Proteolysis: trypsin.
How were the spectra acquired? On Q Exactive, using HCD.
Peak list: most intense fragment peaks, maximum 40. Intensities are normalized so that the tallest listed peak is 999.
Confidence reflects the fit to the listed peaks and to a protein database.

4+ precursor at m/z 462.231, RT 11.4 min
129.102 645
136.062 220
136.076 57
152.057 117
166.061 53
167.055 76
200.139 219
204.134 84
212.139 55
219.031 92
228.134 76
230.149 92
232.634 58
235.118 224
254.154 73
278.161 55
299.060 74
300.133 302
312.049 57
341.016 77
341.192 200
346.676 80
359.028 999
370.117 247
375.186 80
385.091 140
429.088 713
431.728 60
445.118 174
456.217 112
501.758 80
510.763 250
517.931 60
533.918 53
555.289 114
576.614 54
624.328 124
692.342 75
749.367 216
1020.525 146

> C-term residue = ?
K, that is, lysine.

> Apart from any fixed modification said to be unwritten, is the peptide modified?
Yes (dioxidation on C5).

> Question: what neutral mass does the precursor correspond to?
In daltons, 1844.895, from (m/z − 1.00728) × 4.

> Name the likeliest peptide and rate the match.
  TKPHC[Dioxidation]NIGTIGHVDHGK (highly likely)

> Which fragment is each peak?
y2 at 204.134 | y3 at 341.192 | y4 at 456.217 | y5 at 555.289 | y6 at 692.342 | y6(2+) at 346.676 | y7 at 749.367 | y7(2+) at 375.186 | y8(2+) at 431.728 | y10 at 1020.525 | y10(2+) at 510.763 | y12(2+) at 624.328 | b2 at 230.149 | b4(2+) at 232.634 | b5(2+) at 300.133 | y1-18 at 129.102 | y10-18(2+) at 501.758 | b2-18 at 212.139 | int(PHC[Dioxidation]) at 370.117

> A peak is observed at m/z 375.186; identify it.
m/z 375.186 corresponds to y7(2+), i.e. the last 7 residues (GHVDHGK), charge 2+.

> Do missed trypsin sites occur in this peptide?
Missed cleavages: none.

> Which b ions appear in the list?
b2, b4 and b5.